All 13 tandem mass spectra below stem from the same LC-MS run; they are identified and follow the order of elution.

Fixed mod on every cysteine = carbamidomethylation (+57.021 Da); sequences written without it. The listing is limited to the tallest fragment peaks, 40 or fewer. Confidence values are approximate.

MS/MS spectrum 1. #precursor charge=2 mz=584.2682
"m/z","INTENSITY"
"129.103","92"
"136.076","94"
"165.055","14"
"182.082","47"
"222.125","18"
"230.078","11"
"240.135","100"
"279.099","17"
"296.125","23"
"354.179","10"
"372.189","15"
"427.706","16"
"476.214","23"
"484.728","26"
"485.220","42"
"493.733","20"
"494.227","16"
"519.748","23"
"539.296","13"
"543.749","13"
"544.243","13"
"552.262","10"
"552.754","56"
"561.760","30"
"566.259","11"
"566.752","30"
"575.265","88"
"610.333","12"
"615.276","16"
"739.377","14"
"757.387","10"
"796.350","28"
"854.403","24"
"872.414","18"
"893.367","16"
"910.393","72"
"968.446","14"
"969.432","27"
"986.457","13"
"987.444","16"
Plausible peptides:
- EKNGKAEDNY, very strong
Chemical formula: C48H74N14O20; Intensity explained: 69%; Stretches of unproven order: G4-E7
Explained peaks: 240.135 [b2-H2O+], 136.076 [imm(Y)], 575.265 [prec-H2O++], 910.393 [y8+], 182.082 [y1+], 485.220 [b9-NH3++], 796.350 [y7+], 969.432 [b9-NH3+], 484.728 [b9-H2O++], 854.403 [b8-H2O+], 296.125 [y2+], 519.748 [y9++], 493.733 [b9++], 872.414 [b8+], 279.099 [y2-NH3+], 893.367 [y8-NH3+], 427.706 [b8-H2O++], 372.189 [b3+], 968.446 [b9-H2O+], 739.377 [b7-H2O+], 986.457 [b9+], 539.296 [b5-H2O+], 610.333 [b6-H2O+], 230.078 [int DN], 354.179 [b3-H2O+], 757.387 [b7+]

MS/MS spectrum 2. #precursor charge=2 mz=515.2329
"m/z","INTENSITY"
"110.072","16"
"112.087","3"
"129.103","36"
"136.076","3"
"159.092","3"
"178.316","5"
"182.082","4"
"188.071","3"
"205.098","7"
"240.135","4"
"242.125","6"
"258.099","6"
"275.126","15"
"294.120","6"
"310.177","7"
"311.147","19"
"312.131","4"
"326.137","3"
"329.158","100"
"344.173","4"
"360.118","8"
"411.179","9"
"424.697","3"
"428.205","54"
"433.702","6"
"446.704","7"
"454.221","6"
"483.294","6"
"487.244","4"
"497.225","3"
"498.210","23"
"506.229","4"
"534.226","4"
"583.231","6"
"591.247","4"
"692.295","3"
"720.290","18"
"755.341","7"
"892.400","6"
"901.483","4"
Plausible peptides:
- HHCVGEKY, very strong
Chemical formula: C44H64N14O13S; Intensity explained: 23%; Stretches of unproven order: C3-V4
Explained peaks: 720.290 [b6+], 110.072 [imm(H)], 275.126 [b2+], 755.341 [y6+], 446.704 [y7++], 310.177 [y2+], 892.400 [y7+], 506.229 [prec-H2O++], 591.247 [b5+], 182.082 [y1+], 534.226 [b4+], 136.076 [imm(Y)], 424.697 [b7++], 692.295 [a6+]

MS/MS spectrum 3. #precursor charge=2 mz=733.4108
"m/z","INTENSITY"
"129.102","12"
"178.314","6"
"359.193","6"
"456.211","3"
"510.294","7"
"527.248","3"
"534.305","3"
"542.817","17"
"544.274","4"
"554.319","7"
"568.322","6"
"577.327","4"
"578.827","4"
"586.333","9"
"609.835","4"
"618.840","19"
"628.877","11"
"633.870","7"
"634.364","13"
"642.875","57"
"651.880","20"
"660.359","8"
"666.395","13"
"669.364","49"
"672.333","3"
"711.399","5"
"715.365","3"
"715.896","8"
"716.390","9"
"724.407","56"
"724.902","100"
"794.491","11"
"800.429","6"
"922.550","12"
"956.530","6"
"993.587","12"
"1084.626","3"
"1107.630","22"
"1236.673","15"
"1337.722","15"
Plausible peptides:
- KTENAQKRKSLY, very strong
Chemical formula: C63H108N20O20; Intensity explained: 85%; Stretches of unproven order: none
Explained peaks: 724.902 [prec-NH3++], 642.875 [b11++], 724.407 [prec-H2O++], 669.364 [y11++], 1107.630 [y9+], 618.840 [y10++], 542.817 [b9++], 1236.673 [y10+], 1337.722 [y11+], 666.395 [y5+], 634.364 [b11-NH3++], 922.550 [y7+], 993.587 [y8+], 794.491 [y6+], 586.333 [b10++], 660.359 [y11-H2O++], 554.319 [y9++], 510.294 [y4+], 633.870 [b11-H2O++], 359.193 [b3+], 800.429 [b7+], 956.530 [b8+], 609.835 [y10-H2O++], 544.274 [b5+], 577.327 [b10-H2O++], 456.211 [b4-NH3+], 672.333 [b6+], 534.305 [b9-NH3++], 1084.626 [b9+], 527.248 [b5-NH3+]

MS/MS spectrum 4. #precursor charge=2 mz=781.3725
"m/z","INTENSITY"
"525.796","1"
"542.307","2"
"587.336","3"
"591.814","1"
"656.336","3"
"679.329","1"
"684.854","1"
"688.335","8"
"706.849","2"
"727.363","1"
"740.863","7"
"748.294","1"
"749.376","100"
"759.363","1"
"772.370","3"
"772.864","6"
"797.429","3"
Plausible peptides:
- RATVNPSAPRCM(+15.99)W, strong
Chemical formula: C65H104N22O19S2; Intensity explained: 80%; Stretches of unproven order: R1-N5, P6-A8, P9-R10, C11-M12
Explained peaks: 749.376 [prec-CH4SO++], 772.864 [prec-NH3++], 797.429 [b8+], 772.370 [prec-H2O++], 542.307 [b5+], 748.294 [y5-NH3+], 525.796 [b10++], 679.329 [b12++]

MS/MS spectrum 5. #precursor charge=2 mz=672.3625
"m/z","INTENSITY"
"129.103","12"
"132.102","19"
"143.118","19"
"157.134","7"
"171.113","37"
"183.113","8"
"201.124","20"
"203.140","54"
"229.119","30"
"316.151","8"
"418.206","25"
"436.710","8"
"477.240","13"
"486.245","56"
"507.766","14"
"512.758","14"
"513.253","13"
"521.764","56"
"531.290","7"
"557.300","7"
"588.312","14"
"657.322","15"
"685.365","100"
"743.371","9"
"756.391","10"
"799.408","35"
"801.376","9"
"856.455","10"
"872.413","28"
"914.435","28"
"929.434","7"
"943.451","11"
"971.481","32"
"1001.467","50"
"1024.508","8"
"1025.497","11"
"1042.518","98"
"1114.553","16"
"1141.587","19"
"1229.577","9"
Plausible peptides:
- VASQKNDLDAVAL, very strong
Chemical formula: C57H98N16O21; Intensity explained: 55%; Stretches of unproven order: V1-A2, S3-D7
Explained peaks: 1042.518 [b10+], 521.764 [b10++], 486.245 [b9++], 203.140 [y2+], 171.113 [b2+], 971.481 [b9+], 229.119 [int DL], 201.124 [int DL-CO], 143.118 [a2+], 132.102 [y1+], 1141.587 [b11+], 512.758 [b10-H2O++], 477.240 [b9-H2O++], 513.253 [b10-NH3++], 1025.497 [b10-NH3+], 856.455 [b8+], 743.371 [b7+], 1024.508 [b10-H2O+]

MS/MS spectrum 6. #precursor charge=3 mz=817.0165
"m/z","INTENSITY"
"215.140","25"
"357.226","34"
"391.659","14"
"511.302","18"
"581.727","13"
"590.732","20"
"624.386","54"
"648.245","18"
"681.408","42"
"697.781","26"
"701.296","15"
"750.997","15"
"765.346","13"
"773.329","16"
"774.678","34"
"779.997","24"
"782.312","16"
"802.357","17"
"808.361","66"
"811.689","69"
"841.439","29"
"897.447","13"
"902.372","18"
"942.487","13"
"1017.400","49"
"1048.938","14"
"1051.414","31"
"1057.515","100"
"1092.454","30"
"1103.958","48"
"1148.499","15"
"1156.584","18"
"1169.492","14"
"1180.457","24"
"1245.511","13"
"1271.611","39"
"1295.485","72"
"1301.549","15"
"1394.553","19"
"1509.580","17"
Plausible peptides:
- ELSSDRLNCEDIDECRTSSY, strong
Chemical formula: C96H153N29O42S2; Intensity explained: 17%; Stretches of unproven order: E1-L2, S3-E10, D11-I12, C15-Y20
Explained peaks: 1017.400 [y8+], 1103.958 [y18++], 215.140 [a2+], 902.372 [y7+], 773.329 [y6+], 1301.549 [b11-H2O+], 1245.511 [y10+], 897.447 [b8-H2O+]

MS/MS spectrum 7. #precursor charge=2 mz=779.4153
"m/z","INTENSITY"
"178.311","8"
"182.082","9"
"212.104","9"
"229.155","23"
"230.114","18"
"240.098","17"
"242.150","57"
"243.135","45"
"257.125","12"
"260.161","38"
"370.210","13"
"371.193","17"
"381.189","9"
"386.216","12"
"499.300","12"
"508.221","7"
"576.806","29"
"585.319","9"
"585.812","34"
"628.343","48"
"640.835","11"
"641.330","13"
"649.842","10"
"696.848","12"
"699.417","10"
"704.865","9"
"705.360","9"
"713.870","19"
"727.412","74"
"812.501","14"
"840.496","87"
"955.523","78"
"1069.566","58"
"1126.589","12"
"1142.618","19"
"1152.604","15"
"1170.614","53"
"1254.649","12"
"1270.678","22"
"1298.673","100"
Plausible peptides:
- TQRIEVLDNTQQL, very strong
Chemical formula: C65H112N20O24; Intensity explained: 89%; Stretches of unproven order: T1-Q2
Explained peaks: 1298.673 [b11+], 840.496 [b7+], 955.523 [b8+], 727.412 [b6+], 1069.566 [b9+], 242.150 [y2-H2O+], 1170.614 [b10+], 628.343 [b5+], 243.135 [y2-NH3+], 260.161 [y2+], 585.812 [b10++], 576.806 [b10-H2O++], 1270.678 [a11+], 713.870 [b12++], 1142.618 [a10+], 230.114 [b2+], 371.193 [y3-NH3+], 1152.604 [b10-H2O+], 812.501 [a7+], 370.210 [y3-H2O+], 641.330 [b11-NH3++], 386.216 [b3+], 499.300 [b4+], 257.125 [int QQ], 640.835 [b11-H2O++], 699.417 [a6+], 649.842 [b11++], 705.360 [b12-NH3++], 212.104 [b2-H2O+], 704.865 [b12-H2O++]

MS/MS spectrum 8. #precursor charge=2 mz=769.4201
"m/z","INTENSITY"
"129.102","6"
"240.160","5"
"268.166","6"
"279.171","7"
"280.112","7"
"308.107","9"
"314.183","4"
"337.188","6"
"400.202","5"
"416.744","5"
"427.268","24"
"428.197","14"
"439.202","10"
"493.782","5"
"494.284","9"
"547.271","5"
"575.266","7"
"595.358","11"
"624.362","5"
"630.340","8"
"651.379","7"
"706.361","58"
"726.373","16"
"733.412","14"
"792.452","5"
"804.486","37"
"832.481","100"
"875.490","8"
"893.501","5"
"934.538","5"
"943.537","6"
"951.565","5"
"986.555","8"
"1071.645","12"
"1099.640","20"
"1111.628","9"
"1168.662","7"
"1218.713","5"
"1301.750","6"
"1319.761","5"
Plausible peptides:
- HRTVPAAVPGICFL, strong
Chemical formula: C70H112N20O17S; Intensity explained: 68%; Stretches of unproven order: H1-V4, P5-A7, P9-G10, F13-L14
Explained peaks: 832.481 [b8+], 706.361 [y6+], 804.486 [a8+], 1099.640 [b11+], 733.412 [b7+], 428.197 [int PGIC], 1071.645 [a11+], 439.202 [y3+], 494.284 [b4+], 308.107 [int CF], 986.555 [b10+], 630.340 [b12++], 575.266 [int PGICF], 280.112 [int CF-CO], 279.171 [y2+], 268.166 [int VPA], 416.744 [b8++], 493.782 [b10++]

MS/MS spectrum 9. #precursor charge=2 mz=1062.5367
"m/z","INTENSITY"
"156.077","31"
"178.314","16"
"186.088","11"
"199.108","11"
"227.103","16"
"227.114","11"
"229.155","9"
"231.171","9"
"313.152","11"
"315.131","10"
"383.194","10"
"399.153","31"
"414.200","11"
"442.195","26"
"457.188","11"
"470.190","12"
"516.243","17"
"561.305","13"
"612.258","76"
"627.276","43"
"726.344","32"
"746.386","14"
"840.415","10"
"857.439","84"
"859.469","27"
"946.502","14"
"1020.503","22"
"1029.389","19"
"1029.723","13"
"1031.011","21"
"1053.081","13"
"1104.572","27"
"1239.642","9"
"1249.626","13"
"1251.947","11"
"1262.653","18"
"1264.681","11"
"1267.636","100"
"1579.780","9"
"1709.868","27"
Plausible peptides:
- FGKLDGQISSAYPSQEGQVL, strong
Chemical formula: C94H146N24O32; Intensity explained: 51%; Stretches of unproven order: F1-D5, G6-Q7, S10-A11, P13-Q15, E16-Q18, V19-L20
Explained peaks: 1267.636 [b12+], 857.439 [y8+], 627.276 [int PSQEGQ], 859.469 [b8+], 1104.572 [b11+], 442.195 [int PSQE], 1020.503 [y9+], 746.386 [b7+], 946.502 [b9+], 1249.626 [b12-H2O+], 561.305 [b5+], 313.152 [int PSQ], 414.200 [int LDGQ], 840.415 [y8-NH3+], 315.131 [int QEG], 1239.642 [a12+], 1579.780 [b15+], 231.171 [y2+]

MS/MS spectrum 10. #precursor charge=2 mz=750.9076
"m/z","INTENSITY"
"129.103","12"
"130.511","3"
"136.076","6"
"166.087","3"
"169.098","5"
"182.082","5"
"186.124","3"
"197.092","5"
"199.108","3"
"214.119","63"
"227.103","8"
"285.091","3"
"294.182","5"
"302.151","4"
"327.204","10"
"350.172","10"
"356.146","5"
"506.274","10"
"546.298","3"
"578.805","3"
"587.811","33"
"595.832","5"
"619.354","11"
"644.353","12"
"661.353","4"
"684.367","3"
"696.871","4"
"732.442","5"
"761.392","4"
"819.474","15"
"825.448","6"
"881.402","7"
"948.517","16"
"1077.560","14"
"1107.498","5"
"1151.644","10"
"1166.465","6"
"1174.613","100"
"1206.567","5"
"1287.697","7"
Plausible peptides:
- VNLPEESLLRPAY, very strong
Chemical formula: C68H109N17O21; Intensity explained: 82%; Stretches of unproven order: V1-N2, P11-A12
Explained peaks: 1174.613 [y10+], 214.119 [b2+], 587.811 [y10++], 948.517 [y8+], 819.474 [y7+], 1077.560 [y9+], 644.353 [y11++], 619.354 [y5+], 1151.644 [b10+], 327.204 [b3+], 506.274 [y4+], 350.172 [y3+], 227.103 [int PE], 1287.697 [y11+], 136.076 [imm(Y)], 169.098 [int PA], 356.146 [int PEE], 182.082 [y1+], 732.442 [y6+], 197.092 [b2-NH3+], 199.108 [int PE-CO], 578.805 [y10-H2O++], 186.124 [a2+]

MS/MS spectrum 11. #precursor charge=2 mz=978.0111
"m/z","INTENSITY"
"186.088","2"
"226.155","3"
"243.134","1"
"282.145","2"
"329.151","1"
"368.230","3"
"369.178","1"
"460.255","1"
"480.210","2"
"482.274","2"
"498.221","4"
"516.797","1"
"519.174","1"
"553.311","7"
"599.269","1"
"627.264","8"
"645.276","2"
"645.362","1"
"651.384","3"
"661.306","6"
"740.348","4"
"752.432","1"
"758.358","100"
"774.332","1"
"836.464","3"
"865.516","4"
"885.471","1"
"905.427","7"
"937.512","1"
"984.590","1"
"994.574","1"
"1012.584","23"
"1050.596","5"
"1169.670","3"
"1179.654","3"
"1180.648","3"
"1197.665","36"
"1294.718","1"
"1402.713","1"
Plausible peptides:
- GQPKAAPSVTLFPPSSEEL, strong
Chemical formula: C88H139N21O29; Intensity explained: 84%; Stretches of unproven order: G1-Q2, P3-A5, P7-V9, P14-L19
Explained peaks: 758.358 [y7+], 1197.665 [b12+], 627.264 [int PPSSEE], 553.311 [b6+], 905.427 [y8+], 661.306 [y6+], 1050.596 [b11+], 498.221 [int PPSSE], 740.348 [y7-H2O+], 1169.670 [a12+], 1180.648 [b12-NH3+], 836.464 [b9+], 1179.654 [b12-H2O+], 368.230 [int PKAA], 226.155 [int PK], 282.145 [int PPS], 482.274 [b5+], 186.088 [b2+], 1402.713 [y13+], 937.512 [b10+], 1294.718 [b13+], 243.134 [y2-H2O+], 369.178 [int PPSS], 885.471 [y17++], 460.255 [b10-H2O++], 516.797 [b11-H2O++], 645.362 [int PSVTLF]

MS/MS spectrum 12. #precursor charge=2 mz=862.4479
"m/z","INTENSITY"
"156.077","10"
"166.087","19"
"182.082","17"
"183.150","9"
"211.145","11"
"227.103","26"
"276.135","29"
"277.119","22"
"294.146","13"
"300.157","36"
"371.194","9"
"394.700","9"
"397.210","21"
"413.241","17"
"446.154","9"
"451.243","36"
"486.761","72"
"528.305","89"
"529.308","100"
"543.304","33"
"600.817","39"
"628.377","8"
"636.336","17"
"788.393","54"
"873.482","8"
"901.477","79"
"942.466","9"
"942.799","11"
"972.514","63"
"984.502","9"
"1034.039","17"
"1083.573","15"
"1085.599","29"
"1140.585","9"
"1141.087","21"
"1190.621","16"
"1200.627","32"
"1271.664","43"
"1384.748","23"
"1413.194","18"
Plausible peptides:
- RSTQDTVIALDALSAY, very strong
Chemical formula: C74H122N20O27; Intensity explained: 55%; Stretches of unproven order: R1-V7, S14-A15
Explained peaks: 901.477 [b8+], 486.761 [b9++], 972.514 [b9+], 788.393 [b7+], 1271.664 [b12+], 600.817 [b11++], 300.157 [int ALD], 451.243 [b8++], 543.304 [b10++], 1200.627 [b11+], 1085.599 [b10+], 1384.748 [b13+], 413.241 [int IALD], 636.336 [b12++], 182.082 [y1+], 371.194 [int ALDA], 873.482 [a8+]

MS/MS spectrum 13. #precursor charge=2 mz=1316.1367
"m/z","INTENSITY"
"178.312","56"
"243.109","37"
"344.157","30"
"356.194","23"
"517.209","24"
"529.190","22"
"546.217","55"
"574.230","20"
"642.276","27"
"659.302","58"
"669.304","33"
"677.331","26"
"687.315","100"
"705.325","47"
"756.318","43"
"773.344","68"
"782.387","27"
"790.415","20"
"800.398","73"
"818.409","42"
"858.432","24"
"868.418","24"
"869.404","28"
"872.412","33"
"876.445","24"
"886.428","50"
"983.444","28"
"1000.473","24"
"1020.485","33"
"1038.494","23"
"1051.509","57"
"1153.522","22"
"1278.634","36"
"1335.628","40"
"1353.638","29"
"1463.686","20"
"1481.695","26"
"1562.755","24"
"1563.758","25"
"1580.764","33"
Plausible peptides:
- GTGSMTGILGYDTVQVGGISDTNQIF, strong
Chemical formula: C113H179N29O41S; Intensity explained: 56%; Stretches of unproven order: G1-I8, G10-Y11, T13-V14, G17-F26
Explained peaks: 687.315 [b8-H2O+], 800.398 [b9-H2O+], 1051.509 [y10+], 705.325 [b8+], 818.409 [b9+], 1335.628 [b14-H2O+], 243.109 [int NQ], 1278.634 [y12+], 1580.764 [b16+], 1020.485 [b11-H2O+], 344.157 [int TNQ], 1353.638 [b14+], 1481.695 [b15+], 677.331 [a8+], 1563.758 [b16-H2O+ M+1], 517.209 [b6-H2O+], 1562.755 [b16-H2O+], 356.194 [int NQI], 1038.494 [b11+], 1153.522 [b12+], 1463.686 [b15-H2O+], 574.230 [b7-H2O+], 790.415 [a9+]

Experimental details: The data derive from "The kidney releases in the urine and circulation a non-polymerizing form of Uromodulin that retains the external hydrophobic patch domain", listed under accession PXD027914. The sample originates from Homo sapiens. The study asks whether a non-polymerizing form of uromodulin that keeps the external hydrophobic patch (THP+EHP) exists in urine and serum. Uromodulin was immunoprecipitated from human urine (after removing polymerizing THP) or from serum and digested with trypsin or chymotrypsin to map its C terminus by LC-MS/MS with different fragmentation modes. The sample: method: Orbitrap Fusion Lumos, chymotrypsin digest, EThcD. Cleaved with chymotrypsin. MS/MS fragmentation: HCD.